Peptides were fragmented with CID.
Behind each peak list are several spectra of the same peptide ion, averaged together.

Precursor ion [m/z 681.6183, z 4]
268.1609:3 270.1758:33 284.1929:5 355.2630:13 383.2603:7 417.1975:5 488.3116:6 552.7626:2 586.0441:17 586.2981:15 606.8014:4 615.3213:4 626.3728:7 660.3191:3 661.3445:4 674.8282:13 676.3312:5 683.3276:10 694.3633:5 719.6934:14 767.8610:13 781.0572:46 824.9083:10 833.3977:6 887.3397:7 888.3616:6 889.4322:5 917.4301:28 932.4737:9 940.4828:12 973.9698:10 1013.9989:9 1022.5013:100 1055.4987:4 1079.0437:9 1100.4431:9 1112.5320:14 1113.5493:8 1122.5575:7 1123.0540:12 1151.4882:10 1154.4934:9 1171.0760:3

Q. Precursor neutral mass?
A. 2722.444 Da, from (m/z − 1.00728) × 4.

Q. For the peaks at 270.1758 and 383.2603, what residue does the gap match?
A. gap=113.0845; residue=leucine or isoleucine (L/I); residue mass=113.0841

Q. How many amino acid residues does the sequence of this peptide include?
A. The peptide has 25 residues.

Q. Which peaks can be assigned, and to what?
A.
  488.3116 y4
  940.4828 y7 +WEH
  1055.4987 y8 +D
  1112.5320 y9 +G
  674.8282 y11 2+ +HV
  767.8610 y13 2+ +GE
  917.4301 y16 2+ +GEI
  973.9698 y17 2+ +L
  1022.5013 y18 2+ +P
  1079.0437 y19 2+ +I
  719.6934 y19 3+
  1122.5575 y20 2+ +S
  1171.0760 y21 2+ +P
  781.0572 y21 3+
  270.1758 b3 +VGL
  383.2603 b4 +I
  1013.9989 y18-NH3 2+
  1113.5493 y20-H2O 2+
  355.2630 a4
  268.1609 internal PLG
  284.1929 internal GLI
  1123.0540 y20 2+ isotope

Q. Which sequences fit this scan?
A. VGLIPSIPLGEIGEHVGDWEHVTLR
Posterior probability: 0.99
Also possible: none close

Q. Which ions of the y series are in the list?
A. y4, y7, y8, y9, y11, y13, y16, y17, y18, y19, y20 and y21.

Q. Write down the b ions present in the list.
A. b3 and b4.

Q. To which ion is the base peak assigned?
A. m/z 1022.5013 is assigned as y18 2+, that is, the last 18 residues (PLGEIGEHVGDWEHVTLR), charge 2+.